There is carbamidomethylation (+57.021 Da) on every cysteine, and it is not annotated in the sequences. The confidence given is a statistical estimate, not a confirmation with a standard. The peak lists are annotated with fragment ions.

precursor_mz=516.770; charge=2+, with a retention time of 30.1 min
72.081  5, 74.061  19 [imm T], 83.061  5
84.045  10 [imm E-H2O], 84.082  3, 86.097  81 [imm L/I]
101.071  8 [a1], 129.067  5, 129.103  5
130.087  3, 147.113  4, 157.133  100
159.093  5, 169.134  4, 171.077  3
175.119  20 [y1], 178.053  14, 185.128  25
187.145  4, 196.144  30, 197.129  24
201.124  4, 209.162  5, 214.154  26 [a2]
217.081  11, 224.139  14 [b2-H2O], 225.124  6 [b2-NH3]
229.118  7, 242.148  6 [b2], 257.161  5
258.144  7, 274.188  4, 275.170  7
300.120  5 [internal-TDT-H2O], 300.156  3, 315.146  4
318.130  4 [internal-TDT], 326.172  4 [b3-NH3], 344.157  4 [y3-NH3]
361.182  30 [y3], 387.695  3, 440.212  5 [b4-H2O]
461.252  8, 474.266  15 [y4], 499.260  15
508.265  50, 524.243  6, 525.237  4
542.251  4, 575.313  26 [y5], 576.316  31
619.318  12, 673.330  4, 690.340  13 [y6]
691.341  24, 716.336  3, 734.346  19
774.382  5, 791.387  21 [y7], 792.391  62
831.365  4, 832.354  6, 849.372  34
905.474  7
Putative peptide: QLTDTIGER (prob. 99%)
PTMs: none | Formula: C42H73N13O17 | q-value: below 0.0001 | Source protein: Enolase (eno, A0A9R0P5Q3) | Location: 298-306 | Taxon: Amycolatopsis mediterranei | Residues whose order the peaks leave open: Q1-L2, G7-E8
Further peaks fit a co-eluting peptide: ALDDGTWQK (2+), giving y1 147.113, b2 185.128, y2 275.170, b3 300.156, y3 461.252, y5 619.318, y6 734.346, y7 849.372

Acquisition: Source species: Amycolatopsis mediterranei S699. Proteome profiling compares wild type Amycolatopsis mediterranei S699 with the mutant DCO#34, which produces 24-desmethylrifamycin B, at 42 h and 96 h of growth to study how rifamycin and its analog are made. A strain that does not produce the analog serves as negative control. Conditions of this sample: material: cells. Digest: trypsin. Tandem mass spectra were obtained on Q Exactive.